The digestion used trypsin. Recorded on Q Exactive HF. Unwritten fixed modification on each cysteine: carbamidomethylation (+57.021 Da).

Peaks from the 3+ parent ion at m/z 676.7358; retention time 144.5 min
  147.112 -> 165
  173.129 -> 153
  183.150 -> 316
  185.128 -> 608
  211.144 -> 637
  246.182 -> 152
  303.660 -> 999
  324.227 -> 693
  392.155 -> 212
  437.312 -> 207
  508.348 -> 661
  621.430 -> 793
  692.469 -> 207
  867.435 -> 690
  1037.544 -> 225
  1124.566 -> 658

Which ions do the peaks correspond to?
147.112 y1 +K; 246.182 y2 +V; 173.129 y3++ +V; 867.435 y7; 1037.544 y9 +GL; 1124.566 y10 +S; 185.128 b2 +IA; 508.348 b5 +IPI; 621.430 b6 +L; 183.150 internal IP-CO; 211.144 internal IP; 324.227 internal IPI; 392.155 internal NNY; 437.312 internal IPIL

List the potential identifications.
IAIPILLAVSGLNNYMVVK (very high)

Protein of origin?
Glutamate synthase large subunit (gltB, A0AAX1K0V6), residues 619 to 637.